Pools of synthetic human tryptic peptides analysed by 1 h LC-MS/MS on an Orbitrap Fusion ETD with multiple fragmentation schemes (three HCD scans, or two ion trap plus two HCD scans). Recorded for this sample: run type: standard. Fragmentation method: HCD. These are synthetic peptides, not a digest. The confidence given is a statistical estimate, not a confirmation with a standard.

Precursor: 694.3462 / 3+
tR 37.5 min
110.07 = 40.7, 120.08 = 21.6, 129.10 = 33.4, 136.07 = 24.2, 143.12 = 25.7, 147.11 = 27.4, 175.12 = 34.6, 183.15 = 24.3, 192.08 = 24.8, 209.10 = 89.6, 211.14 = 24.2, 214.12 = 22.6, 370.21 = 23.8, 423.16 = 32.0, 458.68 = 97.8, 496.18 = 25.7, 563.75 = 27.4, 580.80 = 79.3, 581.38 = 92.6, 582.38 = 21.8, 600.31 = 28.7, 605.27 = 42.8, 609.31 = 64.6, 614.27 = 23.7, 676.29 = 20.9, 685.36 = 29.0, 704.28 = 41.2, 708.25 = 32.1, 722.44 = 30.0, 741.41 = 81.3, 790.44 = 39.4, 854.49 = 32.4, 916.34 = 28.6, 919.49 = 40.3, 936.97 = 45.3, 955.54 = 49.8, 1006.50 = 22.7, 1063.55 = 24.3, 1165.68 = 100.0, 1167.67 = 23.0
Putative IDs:
- AHDGGEHPDPLTIC[Carbamidomethyl]PLPVR, high, 90%
Elemental formula: C90H141N27O28S | Theoretical neutral mass: 2080.0160 Da | Bonds covered: 8 of 18 | Observed mass: 2080.017 Da | Residues whose order the peaks leave open: A1-H2, D3-H7, P8-D9, P10-L11, P15-V18
Matched peaks:
| m/z | ion |
|---|---|
| 175.12 | y1 |
| 581.38 | y5 |
| 741.41 | y6 |
| 854.49 | y7 |
| 955.54 | y8 |
| 1165.68 | y10 |
| 936.97 | y17^2 |
| 209.10 | b2 |
| 704.28 | b7 |
| 916.34 | b9 |
| 458.68 | b9^2 |
| 563.75 | b11^2 |
| 614.27 | b12^2 |
| 605.27 | b12-H2O^2 |
| 183.15 | int(PL-CO) |
| 211.14 | int(PL) |
| 110.07 | imm H |